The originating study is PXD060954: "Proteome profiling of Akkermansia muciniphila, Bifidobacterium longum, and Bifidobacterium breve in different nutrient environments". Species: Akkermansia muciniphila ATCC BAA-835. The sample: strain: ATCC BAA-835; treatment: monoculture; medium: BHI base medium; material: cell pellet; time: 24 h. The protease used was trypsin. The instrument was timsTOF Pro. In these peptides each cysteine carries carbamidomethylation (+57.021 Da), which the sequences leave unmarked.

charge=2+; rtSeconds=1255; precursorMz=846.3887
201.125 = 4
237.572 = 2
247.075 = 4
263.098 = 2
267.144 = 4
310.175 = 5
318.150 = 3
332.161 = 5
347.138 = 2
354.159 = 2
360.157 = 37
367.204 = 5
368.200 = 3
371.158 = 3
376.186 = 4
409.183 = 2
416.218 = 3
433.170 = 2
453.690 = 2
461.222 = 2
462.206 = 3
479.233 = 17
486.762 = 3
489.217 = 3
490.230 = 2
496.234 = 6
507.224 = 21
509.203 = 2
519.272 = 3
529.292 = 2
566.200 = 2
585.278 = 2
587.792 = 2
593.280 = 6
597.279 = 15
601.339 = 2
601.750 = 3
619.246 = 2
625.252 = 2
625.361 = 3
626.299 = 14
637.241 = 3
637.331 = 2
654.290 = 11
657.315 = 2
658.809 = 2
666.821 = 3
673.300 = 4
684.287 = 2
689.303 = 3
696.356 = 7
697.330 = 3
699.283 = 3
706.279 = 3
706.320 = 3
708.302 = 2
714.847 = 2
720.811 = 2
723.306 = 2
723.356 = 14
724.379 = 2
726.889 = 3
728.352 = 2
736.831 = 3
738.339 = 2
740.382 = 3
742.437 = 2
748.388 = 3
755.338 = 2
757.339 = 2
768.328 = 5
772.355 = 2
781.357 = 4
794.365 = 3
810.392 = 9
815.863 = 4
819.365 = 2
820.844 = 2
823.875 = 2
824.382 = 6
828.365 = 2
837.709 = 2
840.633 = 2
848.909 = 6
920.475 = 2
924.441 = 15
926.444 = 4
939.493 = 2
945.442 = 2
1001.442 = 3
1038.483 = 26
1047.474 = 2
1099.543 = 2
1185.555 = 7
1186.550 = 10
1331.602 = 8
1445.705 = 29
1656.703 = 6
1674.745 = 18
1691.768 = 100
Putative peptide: MDLFFNNNVTEGYK (confident, 99%)
PTMs: none | Elemental formula: C76H110N18O24S | Calculated monoisotopic mass: 1690.7661 Da | Precursor mass error: -1.9 ppm | Matched intensity: 63% | Bonds covered: 11 of 13 | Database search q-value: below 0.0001
Assignments: 1691.768 [p], 360.157 [b3], 1445.705 [y12], 1038.483 [y9], 507.224 [b4], 479.233 [a4], 597.279 [y5], 924.441 [y8], 723.356 [y12^2+], 626.299 [a5], 654.290 [b5], 810.392 [y7], 1185.555 [y10], 696.356 [y6], 593.280 [y10^2+], 496.234 [y4], 367.204 [y3], 332.161 [a3], 768.328 [b6], 310.175 [y2], 376.186 [internal DLF], 247.075 [b2], 666.821 [y11^2+], 489.217 [b4-H2O], 409.183 [internal FFN], 714.847 [y12-NH3^2+], 772.355 [y13-NH3^2+]